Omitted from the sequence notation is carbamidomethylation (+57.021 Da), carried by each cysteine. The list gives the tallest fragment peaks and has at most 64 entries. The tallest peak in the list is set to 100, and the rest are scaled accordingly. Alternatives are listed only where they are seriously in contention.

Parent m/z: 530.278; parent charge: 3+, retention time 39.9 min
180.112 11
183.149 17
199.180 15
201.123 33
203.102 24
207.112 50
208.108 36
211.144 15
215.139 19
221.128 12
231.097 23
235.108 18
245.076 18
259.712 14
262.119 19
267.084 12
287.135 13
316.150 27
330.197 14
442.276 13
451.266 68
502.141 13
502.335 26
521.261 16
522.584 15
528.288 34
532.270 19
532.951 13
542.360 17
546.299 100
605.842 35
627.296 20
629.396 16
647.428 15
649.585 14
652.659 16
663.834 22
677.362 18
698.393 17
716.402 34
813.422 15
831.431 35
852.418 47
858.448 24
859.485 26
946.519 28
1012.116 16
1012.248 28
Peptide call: TESIDVLDGLGSNIR, probability 0.90
Calculated monoisotopic mass: 1587.8104 Da; Matched intensity: 27%; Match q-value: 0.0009; Order not fixed by the main ion series: T1-E2, S3-L7, G11-R15
Fragment ions: 203.102 a2, 231.097 b2, 330.197 y6++, 528.288 y5-H2O, 546.299 y5, 627.296 b6-H2O, 698.393 y7-H2O, 716.402 y7, 813.422 y8-H2O, 831.431 y8
Further peaks fit a co-eluting peptide: LSDELTILR (2+, m/z 530.31): 201.123 b2, 316.150 b3, 502.335 y4, 859.485 y7, 946.519 y8

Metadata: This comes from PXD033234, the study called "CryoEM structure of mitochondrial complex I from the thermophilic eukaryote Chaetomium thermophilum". In terms of species, the sample is from Thermochaetoides thermophila. Peptides were produced with trypsin as the protease. MS/MS on Orbitrap Fusion Lumos, fragmentation by HCD.